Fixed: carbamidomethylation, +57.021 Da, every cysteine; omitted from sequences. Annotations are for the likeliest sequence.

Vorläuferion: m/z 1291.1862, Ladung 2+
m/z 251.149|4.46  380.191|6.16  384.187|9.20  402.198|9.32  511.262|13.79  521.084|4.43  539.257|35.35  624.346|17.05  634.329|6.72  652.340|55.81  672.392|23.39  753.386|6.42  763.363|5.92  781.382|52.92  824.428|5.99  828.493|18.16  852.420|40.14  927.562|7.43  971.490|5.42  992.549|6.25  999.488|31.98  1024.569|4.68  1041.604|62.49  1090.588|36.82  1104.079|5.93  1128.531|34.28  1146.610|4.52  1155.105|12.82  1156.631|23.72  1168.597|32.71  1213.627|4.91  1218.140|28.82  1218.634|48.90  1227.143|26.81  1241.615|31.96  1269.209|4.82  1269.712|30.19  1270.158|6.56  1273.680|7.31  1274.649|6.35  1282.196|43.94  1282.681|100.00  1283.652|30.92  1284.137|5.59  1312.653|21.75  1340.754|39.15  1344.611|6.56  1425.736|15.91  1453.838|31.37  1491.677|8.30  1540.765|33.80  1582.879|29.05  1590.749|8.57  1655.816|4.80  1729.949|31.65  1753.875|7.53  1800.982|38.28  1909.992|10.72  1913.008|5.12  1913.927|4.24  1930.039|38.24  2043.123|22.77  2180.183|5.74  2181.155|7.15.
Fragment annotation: 672.392 y(6) | 828.493 y(7) +R | 927.562 y(8) +V | 1041.604 y(9) +N | 1156.631 y(10) +D | 1269.712 y(11) +L | 1340.754 y(12) +A | 1453.838 y(13) +L | 1582.879 y(14) +E | 1729.949 y(15) +F | 1800.982 y(16) +A | 1930.039 y(17) +E | 2043.123 y(18) +L | 2180.183 y(19) +H | 1090.588 y(19)^2+ | 1155.105 y(20)^2+ +E | 402.198 b(4) | 539.257 b(5) +H | 652.340 b(6) +L | 781.382 b(7) +E | 852.420 b(8) +A | 999.488 b(9) +F | 1128.531 b(10) +E | 1241.615 b(11) +L | 1312.653 b(12) +A | 1425.736 b(13) +L | 1540.765 b(14) +D | 1753.875 b(16) +NV | 1909.992 b(17) +R | 1104.079 b(20)^2+ +PTV | 1168.597 b(21)^2+ +E | 1218.140 b(22)^2+ +V | 1024.569 y(9)-NH3 | 1913.008 y(17)-NH3 | 384.187 b(4)-H2O | 634.329 b(6)-H2O | 511.262 a(5) | 624.346 a(6) | 753.386 a(7) | 824.428 a(8) | 971.490 a(9) | 1213.627 a(11) | 1282.681 p-NH3^2+ | 251.149 internal-HL | 380.191 internal-EHL | 1218.634 b(22)^2+ 13C | 2181.155 y(19) 13C
Best hit: SGKEHLEAFELALDNVRPTVEVK (prob. 0.99)
Formula: C114H185N31O37; Calculated monoisotopic mass: 2580.3548 Da; Bonds covered: 18 of 22; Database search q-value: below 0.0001; Taxon: Photorhabdus laumondii; Observed mass: 2580.358 Da; Residues whose order the peaks leave open: S1-K3, P18-V20

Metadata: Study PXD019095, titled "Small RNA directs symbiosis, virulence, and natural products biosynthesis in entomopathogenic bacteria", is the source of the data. Organism of origin: Photorhabdus laumondii. enzyme=trypsin. Data were collected on Q Exactive.